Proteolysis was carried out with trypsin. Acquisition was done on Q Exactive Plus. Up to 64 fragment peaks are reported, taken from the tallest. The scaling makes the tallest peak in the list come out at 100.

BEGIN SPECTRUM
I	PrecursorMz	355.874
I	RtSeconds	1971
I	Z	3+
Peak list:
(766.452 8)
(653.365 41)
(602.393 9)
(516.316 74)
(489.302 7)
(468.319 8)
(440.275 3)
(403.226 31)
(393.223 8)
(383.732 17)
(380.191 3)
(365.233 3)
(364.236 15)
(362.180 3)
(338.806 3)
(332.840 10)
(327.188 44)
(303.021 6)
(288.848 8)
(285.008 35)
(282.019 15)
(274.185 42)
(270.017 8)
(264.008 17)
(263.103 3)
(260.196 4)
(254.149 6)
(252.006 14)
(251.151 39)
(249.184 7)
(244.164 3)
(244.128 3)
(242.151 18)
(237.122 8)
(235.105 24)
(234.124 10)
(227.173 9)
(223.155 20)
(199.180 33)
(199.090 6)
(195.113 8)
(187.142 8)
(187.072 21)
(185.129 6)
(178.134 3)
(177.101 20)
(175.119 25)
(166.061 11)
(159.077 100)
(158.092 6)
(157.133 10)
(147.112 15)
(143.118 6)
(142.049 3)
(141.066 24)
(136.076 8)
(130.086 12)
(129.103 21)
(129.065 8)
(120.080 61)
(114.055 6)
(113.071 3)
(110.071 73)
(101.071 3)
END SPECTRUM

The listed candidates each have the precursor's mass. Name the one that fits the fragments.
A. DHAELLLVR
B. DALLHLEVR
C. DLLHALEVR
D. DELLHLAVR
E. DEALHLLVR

Best fit: B

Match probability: 99%
Interpreted peaks: y1 at 175.12 | y2 at 274.19 | y3 at 403.23 | y4 at 516.32 | y5 at 653.37 | y5^2 at 327.19 | y6 at 766.45 | y6^2 at 383.73 | y7^2 at 440.28 | b2 at 187.07 | y1-17 at 158.09 | a2 at 159.08 | int. AL-28 at 157.13 | int. AL at 185.13 | int. LL-28 at 199.18 | int. LH-28 at 223.16 | int. LL at 227.17 | int. LH at 251.15 | int. HLE-18 at 362.18 | int. LLH at 364.24 | int. HLE at 380.19 | Imm-H at 110.07